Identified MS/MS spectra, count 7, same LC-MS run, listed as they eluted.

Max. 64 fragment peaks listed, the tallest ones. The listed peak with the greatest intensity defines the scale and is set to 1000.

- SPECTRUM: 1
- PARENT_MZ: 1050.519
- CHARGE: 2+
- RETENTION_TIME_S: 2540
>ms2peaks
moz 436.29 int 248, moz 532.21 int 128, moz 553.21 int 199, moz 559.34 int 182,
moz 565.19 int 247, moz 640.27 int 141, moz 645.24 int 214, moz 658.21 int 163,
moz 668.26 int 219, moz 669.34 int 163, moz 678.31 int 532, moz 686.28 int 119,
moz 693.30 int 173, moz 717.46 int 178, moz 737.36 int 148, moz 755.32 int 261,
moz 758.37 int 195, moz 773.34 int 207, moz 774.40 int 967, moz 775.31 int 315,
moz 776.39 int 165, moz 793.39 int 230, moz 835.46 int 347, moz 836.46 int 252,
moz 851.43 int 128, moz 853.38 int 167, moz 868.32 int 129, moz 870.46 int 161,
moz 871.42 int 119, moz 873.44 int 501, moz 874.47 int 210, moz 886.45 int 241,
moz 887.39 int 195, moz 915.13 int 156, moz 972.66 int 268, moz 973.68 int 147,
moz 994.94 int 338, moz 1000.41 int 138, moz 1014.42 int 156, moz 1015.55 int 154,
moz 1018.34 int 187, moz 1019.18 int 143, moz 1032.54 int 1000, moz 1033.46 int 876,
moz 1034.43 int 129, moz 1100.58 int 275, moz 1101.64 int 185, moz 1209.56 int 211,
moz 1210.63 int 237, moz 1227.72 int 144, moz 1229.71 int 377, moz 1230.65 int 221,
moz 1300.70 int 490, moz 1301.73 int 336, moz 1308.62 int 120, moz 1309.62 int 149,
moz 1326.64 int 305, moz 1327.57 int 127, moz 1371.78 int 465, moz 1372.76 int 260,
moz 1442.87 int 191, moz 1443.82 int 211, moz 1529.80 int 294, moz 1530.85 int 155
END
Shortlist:
1. EGAGQQSAAAEQVVGSEAALAR, 90%
Explained peaks: y7 = 717.46 | y8 = 774.40 | y9 = 873.44 | y10 = 972.66 | y11 = 1100.58 | y12 = 1229.71 | y13 = 1300.70 | y14 = 1371.78 | y15 = 1442.87 | y16 = 1529.80 | b7 = 658.21 | b10 = 871.42 | b11 = 1000.41 | b14 = 1326.64 | b6-H2O = 553.21 | b7-H2O = 640.27 | b10-H2O = 853.38 | b13-H2O = 1209.56 | b13-NH3 = 1210.63 | b14-H2O = 1308.62 | b14-NH3 = 1309.62 | y8 13C = 775.31 | y9 13C = 874.47 | y10 13C = 973.68 | y11 13C = 1101.64 | y12 13C = 1230.65 | y13 13C = 1301.73 | b14 13C = 1327.57 | y14 13C = 1372.76 | y15 13C = 1443.82 | y16 13C = 1530.85

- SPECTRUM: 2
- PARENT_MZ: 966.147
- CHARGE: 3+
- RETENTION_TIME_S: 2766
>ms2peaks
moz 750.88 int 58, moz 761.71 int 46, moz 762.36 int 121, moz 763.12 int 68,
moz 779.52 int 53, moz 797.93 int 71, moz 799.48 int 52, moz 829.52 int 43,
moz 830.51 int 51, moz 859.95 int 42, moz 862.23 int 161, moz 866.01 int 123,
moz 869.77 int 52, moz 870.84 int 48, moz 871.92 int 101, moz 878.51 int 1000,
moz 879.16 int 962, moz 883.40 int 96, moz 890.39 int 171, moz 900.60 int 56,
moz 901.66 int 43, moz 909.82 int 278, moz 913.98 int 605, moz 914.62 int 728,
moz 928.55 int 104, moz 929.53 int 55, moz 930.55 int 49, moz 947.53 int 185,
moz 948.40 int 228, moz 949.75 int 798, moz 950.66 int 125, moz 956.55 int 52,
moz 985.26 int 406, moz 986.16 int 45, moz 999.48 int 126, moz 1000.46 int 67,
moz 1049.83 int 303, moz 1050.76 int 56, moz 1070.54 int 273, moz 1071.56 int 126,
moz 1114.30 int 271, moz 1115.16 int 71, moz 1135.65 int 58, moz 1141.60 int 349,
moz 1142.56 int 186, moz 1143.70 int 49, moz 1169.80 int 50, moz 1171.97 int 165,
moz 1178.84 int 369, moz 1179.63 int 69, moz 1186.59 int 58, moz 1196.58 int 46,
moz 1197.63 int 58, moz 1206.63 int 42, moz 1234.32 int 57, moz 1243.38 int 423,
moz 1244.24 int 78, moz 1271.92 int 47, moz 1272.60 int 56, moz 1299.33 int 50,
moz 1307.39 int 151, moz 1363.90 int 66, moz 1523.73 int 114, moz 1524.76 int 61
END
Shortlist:
1. AVLQEEEEAAAPSASGNLRPAVC[+57.0215]VWNK, 90%
Explained peaks: y13++ = 750.88 | y16++ = 878.51 | y17++ = 913.98 | y18++ = 949.75 | y19++ = 985.26 | y20++ = 1049.83 | y21++ = 1114.30 | y22++ = 1178.84 | y23++ = 1243.38 | y24++ = 1307.39 | y24+++ = 871.92 | y25++ = 1363.90 | y25+++ = 909.82 | b7 = 799.48 | b8 = 928.55 | b9 = 999.48 | b10 = 1070.54 | b11 = 1141.60 | b16-NH3 = 1523.73 | b8 13C = 929.53 | b9 13C = 1000.46 | b10 13C = 1071.56 | b11 13C = 1142.56 | b16-NH3 13C = 1524.76

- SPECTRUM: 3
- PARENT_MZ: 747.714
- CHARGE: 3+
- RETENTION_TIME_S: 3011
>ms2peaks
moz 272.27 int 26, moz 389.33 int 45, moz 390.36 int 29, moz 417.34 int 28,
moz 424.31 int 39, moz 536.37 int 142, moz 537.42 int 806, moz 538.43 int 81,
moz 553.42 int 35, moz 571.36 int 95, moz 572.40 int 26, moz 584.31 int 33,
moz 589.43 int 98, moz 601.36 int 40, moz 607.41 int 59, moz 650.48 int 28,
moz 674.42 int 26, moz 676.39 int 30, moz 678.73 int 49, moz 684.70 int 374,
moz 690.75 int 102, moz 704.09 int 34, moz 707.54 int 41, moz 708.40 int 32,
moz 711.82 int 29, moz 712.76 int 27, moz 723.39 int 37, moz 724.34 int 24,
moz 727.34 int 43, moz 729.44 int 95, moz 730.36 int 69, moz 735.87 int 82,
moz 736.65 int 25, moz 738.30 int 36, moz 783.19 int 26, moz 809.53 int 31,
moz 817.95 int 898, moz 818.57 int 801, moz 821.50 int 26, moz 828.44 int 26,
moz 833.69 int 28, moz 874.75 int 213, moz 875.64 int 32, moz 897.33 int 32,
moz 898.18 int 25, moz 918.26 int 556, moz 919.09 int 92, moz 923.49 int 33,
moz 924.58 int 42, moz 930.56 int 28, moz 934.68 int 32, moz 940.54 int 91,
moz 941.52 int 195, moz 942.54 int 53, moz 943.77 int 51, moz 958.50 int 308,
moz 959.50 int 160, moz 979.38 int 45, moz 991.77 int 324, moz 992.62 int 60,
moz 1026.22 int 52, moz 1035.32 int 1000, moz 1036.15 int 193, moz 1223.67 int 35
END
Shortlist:
1. TASFSIPMIQHC[+57.0215]LNQQPLR, 90%
Explained peaks: y13++ = 817.95 | y14++ = 874.75 | y15++ = 918.26 | y16++ = 991.77 | y17++ = 1035.32 | y17+++ = 690.75 | b6-H2O = 589.43

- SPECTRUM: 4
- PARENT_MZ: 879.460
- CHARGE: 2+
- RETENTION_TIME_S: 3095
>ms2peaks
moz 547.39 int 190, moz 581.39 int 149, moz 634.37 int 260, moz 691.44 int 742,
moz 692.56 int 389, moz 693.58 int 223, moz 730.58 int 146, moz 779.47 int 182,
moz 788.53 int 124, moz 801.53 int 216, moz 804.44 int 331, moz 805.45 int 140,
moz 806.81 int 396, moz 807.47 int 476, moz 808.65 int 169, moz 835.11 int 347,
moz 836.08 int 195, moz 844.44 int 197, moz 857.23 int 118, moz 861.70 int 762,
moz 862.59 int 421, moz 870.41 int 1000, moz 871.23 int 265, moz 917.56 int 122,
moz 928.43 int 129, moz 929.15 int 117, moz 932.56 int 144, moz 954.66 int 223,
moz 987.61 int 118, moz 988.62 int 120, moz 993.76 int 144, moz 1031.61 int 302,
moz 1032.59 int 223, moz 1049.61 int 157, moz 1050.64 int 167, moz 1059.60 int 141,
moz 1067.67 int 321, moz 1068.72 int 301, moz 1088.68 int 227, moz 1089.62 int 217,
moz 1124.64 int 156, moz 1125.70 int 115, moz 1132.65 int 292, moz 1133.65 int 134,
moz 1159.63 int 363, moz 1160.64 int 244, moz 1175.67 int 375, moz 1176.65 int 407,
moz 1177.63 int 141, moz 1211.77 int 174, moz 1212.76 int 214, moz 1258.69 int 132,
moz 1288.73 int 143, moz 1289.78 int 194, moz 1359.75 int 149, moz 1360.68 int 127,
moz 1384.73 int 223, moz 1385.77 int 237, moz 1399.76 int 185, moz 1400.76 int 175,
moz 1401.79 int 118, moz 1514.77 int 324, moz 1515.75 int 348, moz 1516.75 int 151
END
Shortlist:
1. AVEVTVQNLIGSGMDPK, 99%
Explained peaks: y5 = 547.39 | y6 = 634.37 | y7 = 691.44 | y8 = 804.44 | y9 = 917.56 | y10 = 1031.61 | y11 = 1159.63 | y12 = 1258.69 | y13 = 1359.75 | b9 = 954.66 | b10 = 1067.67 | b11 = 1124.64 | b12 = 1211.77 | b14 = 1399.76 | b15 = 1514.77 | b6-H2O = 581.39 | b10-H2O = 1049.61 | b10-NH3 = 1050.64 | parent-H2O++ = 870.41 | y7 13C = 692.56 | y8 13C = 805.45 | y10 13C = 1032.59 | b11 13C = 1125.70 | y11 13C = 1160.64 | y13 13C = 1360.68 | b14 13C = 1400.76 | b15 13C = 1515.75

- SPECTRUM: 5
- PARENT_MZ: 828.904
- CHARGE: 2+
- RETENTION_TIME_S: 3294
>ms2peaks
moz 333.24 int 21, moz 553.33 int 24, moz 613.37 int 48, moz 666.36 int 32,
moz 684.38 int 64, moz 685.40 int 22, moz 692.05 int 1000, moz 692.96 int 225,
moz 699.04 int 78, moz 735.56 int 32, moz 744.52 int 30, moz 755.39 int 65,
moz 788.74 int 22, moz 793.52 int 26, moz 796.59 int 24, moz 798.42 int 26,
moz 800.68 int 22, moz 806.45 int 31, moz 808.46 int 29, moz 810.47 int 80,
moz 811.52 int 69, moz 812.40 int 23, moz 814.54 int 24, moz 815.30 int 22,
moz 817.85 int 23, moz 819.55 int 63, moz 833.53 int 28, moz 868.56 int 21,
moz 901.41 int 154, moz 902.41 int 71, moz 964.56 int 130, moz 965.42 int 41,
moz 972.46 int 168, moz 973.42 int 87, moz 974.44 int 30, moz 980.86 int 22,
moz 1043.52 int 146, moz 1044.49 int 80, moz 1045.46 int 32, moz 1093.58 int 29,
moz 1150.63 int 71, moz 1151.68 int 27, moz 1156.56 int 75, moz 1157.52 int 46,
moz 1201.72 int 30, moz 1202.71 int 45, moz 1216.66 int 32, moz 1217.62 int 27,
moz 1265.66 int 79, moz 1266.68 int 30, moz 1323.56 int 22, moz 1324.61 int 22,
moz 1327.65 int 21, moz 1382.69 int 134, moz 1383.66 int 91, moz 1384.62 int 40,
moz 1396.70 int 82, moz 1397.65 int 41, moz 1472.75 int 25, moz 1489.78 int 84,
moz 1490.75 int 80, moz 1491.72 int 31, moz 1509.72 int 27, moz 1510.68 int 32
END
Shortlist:
1. FIMDGEMPEYLLAK, 99%
Explained peaks: y7 = 833.53 | y8 = 964.56 | y9 = 1093.58 | y10 = 1150.63 | y11 = 1265.66 | y12 = 1396.70 | y12++ = 699.04 | y13 = 1509.72 | y13++ = 755.39 | b13 = 1510.68 | b7-H2O = 806.45 | y8 13C = 965.42 | y10 13C = 1151.68 | y11 13C = 1266.68 | y12 13C = 1397.65

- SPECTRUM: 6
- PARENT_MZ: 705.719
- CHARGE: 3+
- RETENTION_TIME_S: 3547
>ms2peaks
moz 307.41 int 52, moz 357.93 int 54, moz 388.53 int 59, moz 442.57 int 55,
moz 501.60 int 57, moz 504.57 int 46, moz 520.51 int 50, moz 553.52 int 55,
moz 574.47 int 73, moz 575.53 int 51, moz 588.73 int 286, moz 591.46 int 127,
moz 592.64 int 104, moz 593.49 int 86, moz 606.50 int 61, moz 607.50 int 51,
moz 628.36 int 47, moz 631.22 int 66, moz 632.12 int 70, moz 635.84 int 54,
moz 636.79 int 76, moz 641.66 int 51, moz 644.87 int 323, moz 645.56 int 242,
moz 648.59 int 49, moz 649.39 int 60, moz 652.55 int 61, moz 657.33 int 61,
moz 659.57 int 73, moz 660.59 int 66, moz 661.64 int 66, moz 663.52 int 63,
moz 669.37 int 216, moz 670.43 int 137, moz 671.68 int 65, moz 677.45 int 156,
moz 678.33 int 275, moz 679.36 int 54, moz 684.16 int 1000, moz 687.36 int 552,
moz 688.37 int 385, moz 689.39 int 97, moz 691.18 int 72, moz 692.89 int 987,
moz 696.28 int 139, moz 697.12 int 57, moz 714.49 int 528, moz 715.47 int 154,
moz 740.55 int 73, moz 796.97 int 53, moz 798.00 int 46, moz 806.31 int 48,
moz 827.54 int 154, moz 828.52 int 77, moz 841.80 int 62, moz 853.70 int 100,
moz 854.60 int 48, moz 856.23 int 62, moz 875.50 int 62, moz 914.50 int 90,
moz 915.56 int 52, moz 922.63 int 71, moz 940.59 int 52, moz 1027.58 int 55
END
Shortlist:
1. LGHNDEPLLDALLPLVTER, 90%
Explained peaks: y6 = 714.49 | y7 = 827.54 | y8 = 940.59 | b11++ = 588.73 | b12++ = 644.87 | y6-H2O = 696.28 | y6-H2O 13C = 697.12 | y6 13C = 715.47 | y7 13C = 828.52

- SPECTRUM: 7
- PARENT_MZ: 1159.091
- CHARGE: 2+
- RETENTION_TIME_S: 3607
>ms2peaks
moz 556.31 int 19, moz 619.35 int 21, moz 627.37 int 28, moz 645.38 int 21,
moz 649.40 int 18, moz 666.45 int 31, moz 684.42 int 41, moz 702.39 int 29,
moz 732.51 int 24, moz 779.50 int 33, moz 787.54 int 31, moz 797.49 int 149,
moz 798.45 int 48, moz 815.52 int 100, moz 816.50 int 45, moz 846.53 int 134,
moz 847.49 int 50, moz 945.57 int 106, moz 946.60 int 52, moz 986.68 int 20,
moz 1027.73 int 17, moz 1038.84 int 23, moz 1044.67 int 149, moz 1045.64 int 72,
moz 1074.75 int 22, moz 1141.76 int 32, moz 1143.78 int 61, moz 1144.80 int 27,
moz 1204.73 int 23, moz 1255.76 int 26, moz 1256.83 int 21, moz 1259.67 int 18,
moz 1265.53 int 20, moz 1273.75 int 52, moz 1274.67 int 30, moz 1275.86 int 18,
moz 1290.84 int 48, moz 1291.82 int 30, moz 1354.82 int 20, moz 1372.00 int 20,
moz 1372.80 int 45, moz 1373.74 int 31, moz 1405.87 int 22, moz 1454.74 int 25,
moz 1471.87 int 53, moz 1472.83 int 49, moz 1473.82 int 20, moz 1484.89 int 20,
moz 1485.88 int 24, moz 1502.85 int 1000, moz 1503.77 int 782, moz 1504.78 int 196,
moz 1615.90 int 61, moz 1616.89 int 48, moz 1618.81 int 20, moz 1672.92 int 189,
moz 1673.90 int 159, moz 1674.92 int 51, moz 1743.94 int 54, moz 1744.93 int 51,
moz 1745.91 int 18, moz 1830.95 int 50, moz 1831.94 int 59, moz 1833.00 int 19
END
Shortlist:
1. GIAGGMSAGLPDFVVVNLDDLEK, 99%
Explained peaks: y5 = 619.35 | y6 = 732.51 | y7 = 846.53 | y8 = 945.57 | y9 = 1044.67 | y10 = 1143.78 | y11 = 1290.84 | y12 = 1405.87 | y13 = 1502.85 | y14 = 1615.90 | y15 = 1672.92 | y16 = 1743.94 | y17 = 1830.95 | y20++ = 1038.84 | b8 = 645.38 | b9 = 702.39 | b10 = 815.52 | b15 = 1372.80 | b16 = 1471.87 | y13-H2O = 1484.89 | y13-NH3 = 1485.88 | b7-H2O = 556.31 | b8-H2O = 627.37 | b9-H2O = 684.42 | b10-H2O = 797.49 | b14-H2O = 1255.76 | b15-H2O = 1354.82 | a10 = 787.54 | b10 13C = 816.50 | y7 13C = 847.49 | y8 13C = 946.60 | y9 13C = 1045.64 | y10 13C = 1144.80 | b14-H2O 13C = 1256.83 | y11 13C = 1291.82 | b15 13C = 1373.74 | b16 13C = 1472.83 | y13 13C = 1503.77 | y14 13C = 1616.89 | y15 13C = 1673.90 | y16 13C = 1744.93 | y17 13C = 1831.94

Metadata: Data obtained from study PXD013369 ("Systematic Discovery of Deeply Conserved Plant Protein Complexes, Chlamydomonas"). Organism: Chlamydomonas reinhardtii. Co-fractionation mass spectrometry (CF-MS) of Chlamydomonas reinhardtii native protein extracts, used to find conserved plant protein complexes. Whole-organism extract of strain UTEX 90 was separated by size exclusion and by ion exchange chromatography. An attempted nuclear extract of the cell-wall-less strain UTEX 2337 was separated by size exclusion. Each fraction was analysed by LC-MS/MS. Recorded for this sample: run type: fraction series; material: whole cells; fraction: 50. Digested with trypsin. The fragments were produced by CID. Low-resolution MS/MS; allow 0.5 m/z on fragment masses.